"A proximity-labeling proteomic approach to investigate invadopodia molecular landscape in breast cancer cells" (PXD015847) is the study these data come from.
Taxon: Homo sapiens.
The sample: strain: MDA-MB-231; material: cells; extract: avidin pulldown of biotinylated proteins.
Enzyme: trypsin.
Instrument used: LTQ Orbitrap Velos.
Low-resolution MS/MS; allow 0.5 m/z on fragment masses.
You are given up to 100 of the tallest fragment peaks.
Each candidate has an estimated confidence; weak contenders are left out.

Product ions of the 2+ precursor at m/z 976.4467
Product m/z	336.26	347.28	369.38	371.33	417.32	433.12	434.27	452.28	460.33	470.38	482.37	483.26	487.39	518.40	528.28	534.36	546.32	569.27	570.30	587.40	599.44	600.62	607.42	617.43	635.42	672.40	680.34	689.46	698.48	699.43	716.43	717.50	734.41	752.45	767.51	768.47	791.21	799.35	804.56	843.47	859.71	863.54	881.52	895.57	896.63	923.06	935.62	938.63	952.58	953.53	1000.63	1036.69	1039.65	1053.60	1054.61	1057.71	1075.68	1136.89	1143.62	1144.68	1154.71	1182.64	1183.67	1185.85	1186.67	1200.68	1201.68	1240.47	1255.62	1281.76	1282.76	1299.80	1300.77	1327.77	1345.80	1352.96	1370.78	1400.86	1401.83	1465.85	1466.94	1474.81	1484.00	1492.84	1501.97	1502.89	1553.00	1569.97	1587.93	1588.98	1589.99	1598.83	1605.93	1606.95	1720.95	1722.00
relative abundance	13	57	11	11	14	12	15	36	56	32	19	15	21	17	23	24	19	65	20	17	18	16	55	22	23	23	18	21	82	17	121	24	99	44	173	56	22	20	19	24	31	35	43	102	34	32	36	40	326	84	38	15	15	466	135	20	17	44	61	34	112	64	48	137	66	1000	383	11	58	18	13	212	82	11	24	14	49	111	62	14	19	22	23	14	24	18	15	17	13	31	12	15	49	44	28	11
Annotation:
* 347.28 = y2
* 460.33 = y3
* 607.42 = y4
* 767.51 = y5
* 895.57 = y6
* 952.58 = y7
* 1053.60 = y8
* 1200.68 = y9
* 1299.80 = y10
* 1400.86 = y11
* 1501.97 = y12
* 859.71 = y14^2
* 752.45 = b7
* 1000.63 = b9
* 1057.71 = b10
* 1185.85 = b11
* 1345.80 = b12
* 1605.93 = b14
* 935.62 = y7-17
* 1182.64 = y9-18
* 534.36 = b5-18
* 635.42 = b6-18
* 734.41 = b7-18
* 881.52 = b8-18
* 1474.81 = b13-18
* 768.47 = y5+i
* 896.63 = y6+i
* 953.53 = y7+i
* 1054.61 = y8+i
* 1186.67 = b11+i
* 1201.68 = y9+i
* 1300.77 = y10+i
* 1401.83 = y11+i
* 1502.89 = y12+i
* 1606.95 = b14+i
Best candidate: FSESTTVFTGQC[Carbamidomethyl]FID[Carbamidomethyl]R
Confidence in the match: 70%
Close rivals: -
Observed mass: 1950.879 Da